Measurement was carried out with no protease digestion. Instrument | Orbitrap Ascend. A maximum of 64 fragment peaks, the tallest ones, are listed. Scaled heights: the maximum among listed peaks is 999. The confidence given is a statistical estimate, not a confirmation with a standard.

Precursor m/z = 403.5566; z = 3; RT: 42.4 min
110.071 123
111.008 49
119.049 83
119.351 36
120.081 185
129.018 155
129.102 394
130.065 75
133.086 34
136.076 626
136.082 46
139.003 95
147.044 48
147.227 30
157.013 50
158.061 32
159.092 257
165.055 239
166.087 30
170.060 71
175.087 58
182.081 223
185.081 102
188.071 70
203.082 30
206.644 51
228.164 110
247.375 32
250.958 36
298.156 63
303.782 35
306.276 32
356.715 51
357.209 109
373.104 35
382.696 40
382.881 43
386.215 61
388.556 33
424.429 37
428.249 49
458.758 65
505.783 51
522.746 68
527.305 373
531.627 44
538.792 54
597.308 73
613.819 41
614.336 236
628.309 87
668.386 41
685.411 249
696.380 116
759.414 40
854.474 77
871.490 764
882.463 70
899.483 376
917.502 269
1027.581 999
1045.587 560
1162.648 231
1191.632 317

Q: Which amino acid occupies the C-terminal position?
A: Y, that is, tyrosine.

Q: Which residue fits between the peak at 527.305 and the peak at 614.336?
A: The step is 87.031; serine (S) has residue mass 87.032 and matches it.

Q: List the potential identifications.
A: VRRDSVWKY, probability 0.99

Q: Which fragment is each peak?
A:
1027.581 → b8
871.490 → a7
136.076 → imm Y
899.483 → b7
527.305 → b4
159.092 → imm W
614.336 → b5
182.081 → y1
120.081 → b2-NH3^2+
696.380 → b6-NH3
357.209 → b6^2+
597.308 → b5-NH3
882.463 → b7-NH3
505.783 → b8-NH3^2+
206.644 → b3^2+